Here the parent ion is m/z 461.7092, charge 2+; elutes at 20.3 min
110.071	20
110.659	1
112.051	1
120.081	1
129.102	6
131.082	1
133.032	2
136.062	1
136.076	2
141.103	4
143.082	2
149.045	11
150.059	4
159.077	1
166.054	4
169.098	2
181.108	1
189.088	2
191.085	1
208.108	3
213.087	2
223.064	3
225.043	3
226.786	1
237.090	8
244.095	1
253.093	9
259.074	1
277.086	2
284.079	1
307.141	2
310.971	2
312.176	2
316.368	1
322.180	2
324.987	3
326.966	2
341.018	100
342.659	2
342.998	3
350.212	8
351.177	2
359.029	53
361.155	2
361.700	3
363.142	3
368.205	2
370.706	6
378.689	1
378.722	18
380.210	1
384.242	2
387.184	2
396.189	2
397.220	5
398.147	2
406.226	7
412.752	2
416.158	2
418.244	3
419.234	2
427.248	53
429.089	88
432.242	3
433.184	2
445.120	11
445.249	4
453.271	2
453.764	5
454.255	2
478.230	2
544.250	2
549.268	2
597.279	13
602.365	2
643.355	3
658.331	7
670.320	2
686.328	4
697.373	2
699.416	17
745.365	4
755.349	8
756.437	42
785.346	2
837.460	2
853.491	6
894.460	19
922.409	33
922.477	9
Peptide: HDYKAASM 90%
Mods: none | Molecular formula: C39H59N11O13S | Calculated monoisotopic mass: 921.4015 Da | Explained intensity: 17% | Bond coverage: 6 of 7 | Precursor neutral mass: 921.404 Da
Marked peaks:
- 150.059: y1
- 237.090: y2
- 670.320: y6
- 785.346: y7
- 253.093: b2
- 416.158: b3
- 544.250: b4
- 686.328: b6
- 387.184: b7++
- 361.155: y4-H2O
- 398.147: b3-H2O
- 597.279: b5-H2O
- 755.349: b7-H2O
- 658.331: a6
- 922.409: p
- 110.071: immonium H
- 136.076: immonium Y

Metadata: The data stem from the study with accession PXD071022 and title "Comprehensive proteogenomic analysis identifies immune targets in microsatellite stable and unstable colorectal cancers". The analysed material came from Homo sapiens. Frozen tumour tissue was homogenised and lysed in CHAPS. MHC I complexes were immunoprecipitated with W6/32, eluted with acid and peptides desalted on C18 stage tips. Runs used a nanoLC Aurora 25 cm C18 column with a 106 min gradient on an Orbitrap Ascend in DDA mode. Experimental condition: material: primary tumor tissue (large intestine); clinical group: colorectal adenocarcinoma; extract: HLA class I peptides (W6/32 immunoprecipitation). Peptides analyzed as is, no protease digest. Data were collected on Orbitrap Ascend.